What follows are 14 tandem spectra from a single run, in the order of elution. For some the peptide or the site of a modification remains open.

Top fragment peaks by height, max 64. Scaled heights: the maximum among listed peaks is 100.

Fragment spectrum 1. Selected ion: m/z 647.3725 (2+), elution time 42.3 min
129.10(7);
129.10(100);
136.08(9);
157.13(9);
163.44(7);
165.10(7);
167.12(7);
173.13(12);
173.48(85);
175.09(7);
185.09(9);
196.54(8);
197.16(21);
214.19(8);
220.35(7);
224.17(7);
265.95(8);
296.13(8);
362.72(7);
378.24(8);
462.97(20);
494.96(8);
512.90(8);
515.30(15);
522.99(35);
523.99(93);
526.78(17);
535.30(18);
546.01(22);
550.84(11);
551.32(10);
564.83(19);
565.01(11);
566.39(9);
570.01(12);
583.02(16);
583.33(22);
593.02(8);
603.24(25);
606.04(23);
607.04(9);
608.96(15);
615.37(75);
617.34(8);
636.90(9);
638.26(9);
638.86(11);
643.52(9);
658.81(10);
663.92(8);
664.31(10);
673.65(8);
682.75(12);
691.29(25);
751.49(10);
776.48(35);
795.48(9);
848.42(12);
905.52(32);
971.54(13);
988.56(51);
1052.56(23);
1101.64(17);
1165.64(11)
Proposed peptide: KIM[+15.9949]EKIRNVF
Probability: 99%
Marked peaks:
a2	214.19
b2-H2O	224.17
b8++	515.30
y8++	526.78
y4	535.30
y9-CH4SO++	551.32
b9++	564.83
y9++	583.33
precursor-CH4SO++	615.37
precursor-NH3++	638.86
y6	776.48
y7	905.52
y8-CH4SO	988.56
y8	1052.56
y9-CH4SO	1101.64
y9	1165.64

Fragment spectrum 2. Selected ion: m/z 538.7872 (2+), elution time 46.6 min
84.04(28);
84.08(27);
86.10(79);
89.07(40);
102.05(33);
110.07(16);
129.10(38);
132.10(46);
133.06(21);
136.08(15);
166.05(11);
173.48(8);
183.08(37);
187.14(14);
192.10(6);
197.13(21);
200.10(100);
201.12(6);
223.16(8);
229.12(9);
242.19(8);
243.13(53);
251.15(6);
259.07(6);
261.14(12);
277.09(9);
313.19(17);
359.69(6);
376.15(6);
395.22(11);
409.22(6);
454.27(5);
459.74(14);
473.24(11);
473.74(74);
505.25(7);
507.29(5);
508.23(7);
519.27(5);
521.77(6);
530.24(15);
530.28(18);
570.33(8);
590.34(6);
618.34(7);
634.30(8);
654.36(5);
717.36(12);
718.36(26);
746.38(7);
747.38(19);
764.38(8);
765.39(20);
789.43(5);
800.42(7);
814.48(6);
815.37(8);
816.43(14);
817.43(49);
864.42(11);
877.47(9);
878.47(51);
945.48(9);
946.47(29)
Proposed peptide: AQIKEM[+15.9949]VEL
Probability: 99%
Marked peaks:
immonium E-H2O	84.04
immonium K-NH3	84.08
immonium L/I	86.10
immonium E	102.05
y1	132.10
b2-NH3	183.08
b2	200.10
y2-H2O	243.13
y2	261.14
b3	313.19
internal EM[+15.9949]V	376.15
b8++	473.24
b5	570.33
b6	717.36
y6-H2O	746.38
y6	764.38
b7	816.43
y7	877.47
b8	945.48

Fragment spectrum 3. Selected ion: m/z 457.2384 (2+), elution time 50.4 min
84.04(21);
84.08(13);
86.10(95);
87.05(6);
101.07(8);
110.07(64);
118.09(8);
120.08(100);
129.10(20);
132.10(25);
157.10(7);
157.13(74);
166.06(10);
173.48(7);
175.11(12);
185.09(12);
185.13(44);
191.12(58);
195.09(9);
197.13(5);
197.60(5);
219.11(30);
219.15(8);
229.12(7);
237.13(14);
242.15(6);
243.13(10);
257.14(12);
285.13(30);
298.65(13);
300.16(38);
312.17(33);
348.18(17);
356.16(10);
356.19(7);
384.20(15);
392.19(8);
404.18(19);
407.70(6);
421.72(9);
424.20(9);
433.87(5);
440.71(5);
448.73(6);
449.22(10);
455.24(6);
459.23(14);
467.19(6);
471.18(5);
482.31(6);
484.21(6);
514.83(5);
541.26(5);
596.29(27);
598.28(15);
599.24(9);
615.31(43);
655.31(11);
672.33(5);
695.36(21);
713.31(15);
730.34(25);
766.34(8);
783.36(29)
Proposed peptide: AFVHFHGV
Probability: 99%
Marked peaks:
immonium H	110.07
y1	118.09
immonium F	120.08
y2-H2O	157.10
y2	175.11
a2	191.12
b2	219.11
y5++	298.65
y3	312.17
y6++	348.18
internal FVH	384.20
y7++	421.72
precursor-NH3++	448.73
b4	455.24
y4	459.23
y5	596.29
y6	695.36

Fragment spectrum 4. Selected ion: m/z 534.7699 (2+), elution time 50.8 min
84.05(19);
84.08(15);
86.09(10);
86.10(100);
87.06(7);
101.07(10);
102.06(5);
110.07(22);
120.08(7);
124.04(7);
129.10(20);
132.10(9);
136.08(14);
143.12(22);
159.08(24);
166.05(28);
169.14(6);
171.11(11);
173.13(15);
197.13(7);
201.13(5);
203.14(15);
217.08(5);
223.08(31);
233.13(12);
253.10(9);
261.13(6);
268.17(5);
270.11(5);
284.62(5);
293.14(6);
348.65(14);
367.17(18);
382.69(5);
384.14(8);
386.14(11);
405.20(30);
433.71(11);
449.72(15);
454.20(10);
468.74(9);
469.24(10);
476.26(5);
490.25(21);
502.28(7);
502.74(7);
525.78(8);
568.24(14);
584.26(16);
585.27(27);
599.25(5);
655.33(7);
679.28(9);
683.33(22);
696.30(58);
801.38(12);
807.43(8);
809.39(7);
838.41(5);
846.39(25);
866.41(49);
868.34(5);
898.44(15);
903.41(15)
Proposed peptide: GLPPGDSNQLA
Probability: 90%
Marked peaks:
immonium Q-NH3	84.05
immonium L/I	86.10
immonium N	87.06
immonium Q	101.07
a2	143.12
b2	171.11
y2	203.14
b3	268.17
internal PGD	270.11
internal PPGD	367.17
internal PPGDS	454.20
precursor-H2O++	525.78
internal PPGDSN	568.24
internal PGDSNQ	599.25
y8	801.38
a9	838.41
b9	866.41
y9	898.44

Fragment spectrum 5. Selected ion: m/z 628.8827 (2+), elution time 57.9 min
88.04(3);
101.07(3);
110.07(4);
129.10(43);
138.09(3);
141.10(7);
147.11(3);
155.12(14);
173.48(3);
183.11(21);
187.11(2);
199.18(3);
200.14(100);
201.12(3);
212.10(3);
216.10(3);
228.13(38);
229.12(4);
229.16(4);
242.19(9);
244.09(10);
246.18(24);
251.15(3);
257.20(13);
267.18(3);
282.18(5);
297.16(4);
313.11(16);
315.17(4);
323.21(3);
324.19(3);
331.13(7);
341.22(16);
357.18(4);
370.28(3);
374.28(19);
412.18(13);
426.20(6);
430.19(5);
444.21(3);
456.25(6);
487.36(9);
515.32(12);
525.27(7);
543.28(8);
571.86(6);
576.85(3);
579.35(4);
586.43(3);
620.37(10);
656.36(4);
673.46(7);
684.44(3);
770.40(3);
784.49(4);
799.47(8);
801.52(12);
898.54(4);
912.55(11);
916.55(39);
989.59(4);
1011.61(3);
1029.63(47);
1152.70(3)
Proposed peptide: NLLDQSVIKKV
Probability: 99%
Marked peaks:
immonium D	88.04
immonium Q	101.07
internal SV	187.11
a2	200.14
internal LD-CO	201.12
internal QS	216.10
b2	228.13
internal LD	229.12
y2-NH3	229.16
internal IK	242.19
internal DQ	244.09
y2	246.18
internal KK	257.20
internal QSV-H2O	297.16
internal DQS-H2O	313.11
internal QSV	315.17
b3-H2O	323.21
b3-NH3	324.19
internal DQS	331.13
b3	341.22
internal LDQ	357.18
internal IKK	370.28
y3	374.28
internal DQSV	430.19
internal LDQS	444.21
b4	456.25
y4	487.36
y9++	515.32
y10++	571.86
y5	586.43
precursor-NH3++	620.37
y6	673.46
b7	770.40
y7-NH3	784.49
y7	801.52
y8-H2O	898.54
y8	916.55
y9-H2O	1011.61
y9	1029.63

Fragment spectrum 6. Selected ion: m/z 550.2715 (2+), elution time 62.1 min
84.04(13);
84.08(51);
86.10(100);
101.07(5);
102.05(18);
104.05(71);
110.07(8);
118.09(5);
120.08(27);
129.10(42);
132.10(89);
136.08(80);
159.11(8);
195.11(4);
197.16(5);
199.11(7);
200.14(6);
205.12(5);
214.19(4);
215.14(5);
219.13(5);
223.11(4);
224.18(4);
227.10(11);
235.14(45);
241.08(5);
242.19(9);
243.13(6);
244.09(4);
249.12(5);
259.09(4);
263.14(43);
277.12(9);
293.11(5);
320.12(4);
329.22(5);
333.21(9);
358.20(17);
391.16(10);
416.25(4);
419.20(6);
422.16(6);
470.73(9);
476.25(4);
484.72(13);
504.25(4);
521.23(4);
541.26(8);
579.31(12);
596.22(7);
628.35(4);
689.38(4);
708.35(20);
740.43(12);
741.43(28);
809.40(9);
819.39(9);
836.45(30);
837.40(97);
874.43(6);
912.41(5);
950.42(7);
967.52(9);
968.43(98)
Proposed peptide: KLSSYEEML
Probability: 99%
Marked peaks:
immonium E-H2O	84.04
immonium K-NH3	84.08
immonium L/I	86.10
immonium E	102.05
immonium M	104.05
y1	132.10
immonium Y	136.08
a2	214.19
b2-H2O	224.18
internal EE-H2O	241.08
b2	242.19
internal EE	259.09
y2	263.14
internal YE	293.11
b3	329.22
b4	416.25
b7++	419.20
internal YEE	422.16
b8++	484.72
y4	521.23
precursor-H2O++	541.26
b5	579.31
b6	708.35
a7	809.40
b7-H2O	819.39
b7	837.40
b8-H2O	950.42
b8	968.43

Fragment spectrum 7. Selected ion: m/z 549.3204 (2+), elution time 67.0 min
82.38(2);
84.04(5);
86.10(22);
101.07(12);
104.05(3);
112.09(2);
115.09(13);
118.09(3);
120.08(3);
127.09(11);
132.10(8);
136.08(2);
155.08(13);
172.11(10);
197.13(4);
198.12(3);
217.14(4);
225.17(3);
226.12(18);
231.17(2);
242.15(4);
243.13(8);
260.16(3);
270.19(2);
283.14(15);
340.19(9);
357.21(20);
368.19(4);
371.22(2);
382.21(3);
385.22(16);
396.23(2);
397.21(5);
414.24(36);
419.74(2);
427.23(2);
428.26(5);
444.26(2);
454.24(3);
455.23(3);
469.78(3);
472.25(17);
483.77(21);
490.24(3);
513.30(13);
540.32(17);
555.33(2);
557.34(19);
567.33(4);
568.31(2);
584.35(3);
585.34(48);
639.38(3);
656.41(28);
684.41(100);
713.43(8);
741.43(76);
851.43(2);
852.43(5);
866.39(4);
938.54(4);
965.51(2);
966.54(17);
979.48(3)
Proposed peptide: RLDSIVGPQL
Probability: 99%
Marked peaks:
immonium Q-NH3	84.04
immonium L/I	86.10
immonium Q	101.07
immonium R-NH3	112.09
internal GP-CO	127.09
y1	132.10
internal GP	155.08
internal PQ-CO	198.12
internal PQ	226.12
y2-H2O	242.15
y2-NH3	243.13
y2	260.16
b2	270.19
internal GPQ	283.14
y3-NH3	340.19
y3	357.21
b3-NH3	368.19
b7++	371.22
internal VGPQ	382.21
b3	385.22
y4-H2O	396.23
y4-NH3	397.21
y4	414.24
b8++	419.74
a4	444.26
b4-H2O	454.24
b4-NH3	455.23
b4	472.25
b9++	483.77
y5	513.30
precursor-H2O++	540.32
a5	557.34
b5-H2O	567.33
b5-NH3	568.31
b5	585.34
a6	656.41
b6	684.41
a7	713.43
b7	741.43
a9	938.54
b9	966.54

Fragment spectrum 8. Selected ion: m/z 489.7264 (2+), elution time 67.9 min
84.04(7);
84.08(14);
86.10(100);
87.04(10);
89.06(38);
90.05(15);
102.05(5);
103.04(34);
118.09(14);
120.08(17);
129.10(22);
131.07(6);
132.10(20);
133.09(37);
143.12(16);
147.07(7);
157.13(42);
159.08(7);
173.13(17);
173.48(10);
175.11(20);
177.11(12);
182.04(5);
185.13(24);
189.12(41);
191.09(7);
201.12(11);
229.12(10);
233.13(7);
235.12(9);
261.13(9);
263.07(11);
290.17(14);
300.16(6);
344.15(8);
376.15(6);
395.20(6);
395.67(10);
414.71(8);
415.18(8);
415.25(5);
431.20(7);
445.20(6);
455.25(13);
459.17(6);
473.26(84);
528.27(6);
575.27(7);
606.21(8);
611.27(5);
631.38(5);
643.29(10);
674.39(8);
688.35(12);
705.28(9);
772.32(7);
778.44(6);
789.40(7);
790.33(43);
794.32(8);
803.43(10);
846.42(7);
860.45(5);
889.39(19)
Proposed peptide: ALDDLDM[+15.9949]VA
Probability: 99%
Marked peaks:
immonium L/I	86.10
y1	90.05
a2	157.13
b2	185.13
y2	189.12
b3	300.16
internal LDD	344.15
internal LDM[+15.9949]	376.15
b4	415.18
internal DDLD	459.17
b5	528.27
b6	643.29
b7-H2O	772.32
b7	790.33
y7	794.32
b8	889.39

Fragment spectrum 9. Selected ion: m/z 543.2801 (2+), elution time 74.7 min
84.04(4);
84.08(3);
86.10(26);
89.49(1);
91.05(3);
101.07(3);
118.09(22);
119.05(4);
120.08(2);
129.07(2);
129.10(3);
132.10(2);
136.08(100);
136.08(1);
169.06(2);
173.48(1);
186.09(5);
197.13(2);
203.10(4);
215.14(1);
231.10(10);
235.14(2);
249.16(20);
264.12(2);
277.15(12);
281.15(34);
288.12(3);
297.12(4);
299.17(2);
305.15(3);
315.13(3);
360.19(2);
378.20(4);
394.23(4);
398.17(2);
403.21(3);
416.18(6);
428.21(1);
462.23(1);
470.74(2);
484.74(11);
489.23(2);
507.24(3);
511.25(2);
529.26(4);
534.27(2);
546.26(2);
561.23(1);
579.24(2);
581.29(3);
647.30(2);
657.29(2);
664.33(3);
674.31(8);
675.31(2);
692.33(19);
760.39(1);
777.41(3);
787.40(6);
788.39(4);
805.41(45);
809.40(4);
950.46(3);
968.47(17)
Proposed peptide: YITEGQIYV
Probability: 99%
Marked peaks:
immonium E-H2O	84.04
immonium L/I	86.10
immonium Q	101.07
y1	118.09
immonium Y	136.08
internal GQ	186.09
internal IT-H2O	197.13
internal TE-CO	203.10
internal IT	215.14
internal TE	231.10
a2	249.16
b2	277.15
y2	281.15
internal TEG	288.12
internal EGQ-H2O	297.12
internal GQI	299.17
internal EGQ	315.13
b3-H2O	360.19
b3	378.20
y3	394.23
internal TEGQ	416.18
internal EGQI	428.21
internal GQIY	462.23
b4-H2O	489.23
b4	507.24
precursor-H2O++	534.27
b5-H2O	546.26
a6	664.33
b6-H2O	674.31
b6	692.33
a7	777.41
b7-H2O	787.40
b7-NH3	788.39
b7	805.41
y7	809.40
b8-H2O	950.46
b8	968.47

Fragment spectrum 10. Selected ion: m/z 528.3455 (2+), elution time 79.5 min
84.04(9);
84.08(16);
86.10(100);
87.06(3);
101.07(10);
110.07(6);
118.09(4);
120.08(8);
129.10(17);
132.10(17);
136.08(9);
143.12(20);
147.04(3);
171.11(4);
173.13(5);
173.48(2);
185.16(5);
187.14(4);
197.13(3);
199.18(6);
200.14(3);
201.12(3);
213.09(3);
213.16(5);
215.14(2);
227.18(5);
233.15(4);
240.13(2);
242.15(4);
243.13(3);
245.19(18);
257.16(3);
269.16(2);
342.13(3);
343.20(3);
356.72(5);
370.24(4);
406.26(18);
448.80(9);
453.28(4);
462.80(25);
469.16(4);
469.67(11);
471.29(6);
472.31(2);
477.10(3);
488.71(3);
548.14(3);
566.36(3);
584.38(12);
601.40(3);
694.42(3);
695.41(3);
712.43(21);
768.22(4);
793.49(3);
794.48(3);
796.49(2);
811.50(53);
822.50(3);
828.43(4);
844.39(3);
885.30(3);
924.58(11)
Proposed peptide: KQLTIQVLL
Probability: 99%
Marked peaks:
immonium Q-NH3	84.04
immonium K-NH3	84.08
immonium L/I	86.10
immonium Q	101.07
y1	132.10
internal VL-CO	185.16
internal LT-CO	187.14
internal LT-H2O	197.13
internal VL	213.16
internal LT	215.14
y2-H2O	227.18
b2-NH3	240.13
internal QL	242.15
y2	245.19
b2	257.16
internal QLT	343.20
b6++	356.72
b3	370.24
b7++	406.26
b4-H2O	453.28
b8++	462.80
b4	471.29
y4	472.31
b5-H2O	566.36
b5	584.38
b6-H2O	694.42
b6-NH3	695.41
b6	712.43
b7-H2O	793.49
b7-NH3	794.48
b7	811.50
b8	924.58

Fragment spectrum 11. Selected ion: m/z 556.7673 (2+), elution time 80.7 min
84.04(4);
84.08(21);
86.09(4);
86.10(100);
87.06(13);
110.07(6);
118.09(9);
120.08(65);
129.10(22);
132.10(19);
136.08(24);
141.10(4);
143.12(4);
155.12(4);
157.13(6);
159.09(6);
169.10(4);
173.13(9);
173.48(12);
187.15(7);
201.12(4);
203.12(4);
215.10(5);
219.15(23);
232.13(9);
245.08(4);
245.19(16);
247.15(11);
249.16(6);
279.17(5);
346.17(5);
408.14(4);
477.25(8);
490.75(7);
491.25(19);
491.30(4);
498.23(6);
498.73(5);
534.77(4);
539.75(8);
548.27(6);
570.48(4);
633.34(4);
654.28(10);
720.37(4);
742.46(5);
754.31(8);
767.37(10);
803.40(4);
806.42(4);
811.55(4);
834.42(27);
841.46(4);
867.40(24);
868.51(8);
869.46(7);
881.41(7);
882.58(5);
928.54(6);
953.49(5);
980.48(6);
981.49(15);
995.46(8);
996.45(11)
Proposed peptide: FVEDYLNNV
Probability: 99%
Marked peaks:
immonium E-H2O	84.04
immonium L/I	86.10
immonium N	87.06
y1	118.09
immonium F	120.08
immonium Y	136.08
y2-NH3	215.10
a2	219.15
y2	232.13
internal ED	245.08
b2	247.15
y3	346.17
internal EDY	408.14
b5	654.28
b6	767.37
b7	881.41
b8	995.46

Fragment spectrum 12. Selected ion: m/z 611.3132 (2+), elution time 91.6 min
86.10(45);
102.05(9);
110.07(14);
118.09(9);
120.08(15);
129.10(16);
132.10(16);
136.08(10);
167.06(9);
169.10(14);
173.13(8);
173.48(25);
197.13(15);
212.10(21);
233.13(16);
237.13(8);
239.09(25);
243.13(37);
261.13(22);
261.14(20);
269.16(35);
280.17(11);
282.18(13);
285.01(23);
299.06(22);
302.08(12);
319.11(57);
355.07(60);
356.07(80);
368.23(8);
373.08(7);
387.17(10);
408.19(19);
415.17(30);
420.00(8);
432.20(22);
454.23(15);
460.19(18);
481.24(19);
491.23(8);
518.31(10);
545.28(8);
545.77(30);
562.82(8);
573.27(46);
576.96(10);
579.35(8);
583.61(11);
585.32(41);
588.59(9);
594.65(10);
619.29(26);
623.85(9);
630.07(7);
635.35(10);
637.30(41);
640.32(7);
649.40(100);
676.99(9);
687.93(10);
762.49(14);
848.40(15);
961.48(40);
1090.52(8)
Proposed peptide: M[+15.9949]LFTQPNIEL
Probability: 99%
Marked peaks:
immonium L/I	86.10
immonium E	102.05
immonium F	120.08
y1	132.10
b2-CH4SO	197.13
a2	233.13
y2-H2O	243.13
b2	261.13
y2	261.14
b3	408.19
internal PNIE	454.23
b4-H2O	491.23
y5	585.32
b5-H2O	619.29
b5	637.30
b7	848.40
b8	961.48
b9	1090.52

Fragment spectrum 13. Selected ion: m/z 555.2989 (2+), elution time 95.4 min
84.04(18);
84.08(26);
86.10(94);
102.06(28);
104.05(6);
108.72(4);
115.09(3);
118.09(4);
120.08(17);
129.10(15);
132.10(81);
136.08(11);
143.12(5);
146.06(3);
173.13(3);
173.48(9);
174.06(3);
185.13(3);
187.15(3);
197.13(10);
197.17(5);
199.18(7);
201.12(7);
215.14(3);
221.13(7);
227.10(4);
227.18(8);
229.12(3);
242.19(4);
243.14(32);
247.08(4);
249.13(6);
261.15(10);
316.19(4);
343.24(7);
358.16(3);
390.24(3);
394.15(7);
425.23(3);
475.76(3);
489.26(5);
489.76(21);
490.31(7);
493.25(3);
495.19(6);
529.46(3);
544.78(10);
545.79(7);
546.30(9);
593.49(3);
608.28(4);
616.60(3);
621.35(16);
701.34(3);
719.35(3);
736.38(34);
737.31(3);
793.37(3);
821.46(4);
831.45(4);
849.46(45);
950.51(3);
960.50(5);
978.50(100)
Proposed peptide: KLTFMDLEL
Probability: 99%
Marked peaks:
immonium E-H2O	84.04
immonium K-NH3	84.08
immonium L/I	86.10
immonium E	102.06
immonium M	104.05
immonium F	120.08
y1	132.10
internal LT-CO	187.15
internal LT-H2O	197.13
internal DL-CO	201.12
internal LT	215.14
internal TF-CO	221.13
internal DL	229.12
b2	242.19
y2-H2O	243.14
internal MD	247.08
internal TF	249.13
y2	261.15
b3	343.24
internal DLE	358.16
internal FMD	394.15
b7++	425.23
y4	489.26
b8++	489.76
b4	490.31
internal LTFM	493.25
internal TFMD	495.19
precursor-H2O++	546.30
b5	621.35
b6-NH3	719.35
b6	736.38
a7	821.46
b7-H2O	831.45
b7	849.46
a8	950.51
b8-H2O	960.50
b8	978.50

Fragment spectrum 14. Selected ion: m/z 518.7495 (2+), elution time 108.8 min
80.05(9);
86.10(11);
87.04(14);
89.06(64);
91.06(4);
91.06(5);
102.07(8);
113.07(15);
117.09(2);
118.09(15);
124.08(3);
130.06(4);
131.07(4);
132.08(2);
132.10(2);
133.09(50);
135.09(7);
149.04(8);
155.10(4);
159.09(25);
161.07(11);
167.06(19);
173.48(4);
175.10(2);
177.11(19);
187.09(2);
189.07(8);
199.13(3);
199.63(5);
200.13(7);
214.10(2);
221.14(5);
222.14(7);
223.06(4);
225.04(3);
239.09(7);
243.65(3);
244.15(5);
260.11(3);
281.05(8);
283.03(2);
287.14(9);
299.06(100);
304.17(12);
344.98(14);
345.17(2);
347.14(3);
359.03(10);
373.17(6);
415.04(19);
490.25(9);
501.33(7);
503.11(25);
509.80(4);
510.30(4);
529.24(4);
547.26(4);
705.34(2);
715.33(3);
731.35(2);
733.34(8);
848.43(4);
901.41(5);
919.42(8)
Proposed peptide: GMASSIWWV
Probability: 50%
Lower-ranked matches: GMASSLWWV (prob. 50%)
The sequence fits with Ile and with Leu.
Marked peaks for the leading candidate:
immonium L/I	86.10
y1	118.09
immonium W	159.09
a2	161.07
b2	189.07
b3	260.11
y2	304.17
b4	347.14
y3	490.25
b6-H2O	529.24
b6	547.26
a7	705.34
b7-H2O	715.33
b7	733.34
y7	848.43
b8-H2O	901.41
b8	919.42

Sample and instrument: The sample originates from Homo sapiens. The workflow contained no protease digestion step. Instrument and fragmentation method: Orbitrap Fusion, HCD.